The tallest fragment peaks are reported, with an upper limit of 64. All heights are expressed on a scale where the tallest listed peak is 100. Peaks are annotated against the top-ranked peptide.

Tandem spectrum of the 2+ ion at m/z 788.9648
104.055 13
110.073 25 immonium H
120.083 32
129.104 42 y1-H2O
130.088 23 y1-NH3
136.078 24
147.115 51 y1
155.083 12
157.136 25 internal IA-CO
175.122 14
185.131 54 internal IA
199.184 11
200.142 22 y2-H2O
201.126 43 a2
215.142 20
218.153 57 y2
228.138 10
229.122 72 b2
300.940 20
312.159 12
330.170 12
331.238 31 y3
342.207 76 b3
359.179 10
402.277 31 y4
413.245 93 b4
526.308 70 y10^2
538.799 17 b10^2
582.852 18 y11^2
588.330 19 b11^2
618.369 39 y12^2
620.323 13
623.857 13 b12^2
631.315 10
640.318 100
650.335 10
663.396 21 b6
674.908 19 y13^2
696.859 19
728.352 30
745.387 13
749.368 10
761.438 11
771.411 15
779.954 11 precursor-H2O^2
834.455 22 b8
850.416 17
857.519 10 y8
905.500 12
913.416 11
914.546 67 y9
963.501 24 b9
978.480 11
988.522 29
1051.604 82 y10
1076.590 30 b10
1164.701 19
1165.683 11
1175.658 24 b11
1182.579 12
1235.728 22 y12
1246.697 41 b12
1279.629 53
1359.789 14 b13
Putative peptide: DLIALHGNELVALAK (confidence 0.99)
Elemental formula: C71H121N19O21
Precursor mass error: +10.5 ppm
Share of listed intensity explained: 67%
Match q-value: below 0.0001
Precursor neutral mass: 1575.915 Da

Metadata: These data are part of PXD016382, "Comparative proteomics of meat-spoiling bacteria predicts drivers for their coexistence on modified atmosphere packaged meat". Sample conditions: material: bacterial cells; medium: meat simulation medium; time: exponential growth phase. Proteolysis was carried out with trypsin. MS/MS on Q Exactive HF-X, fragmentation by HCD.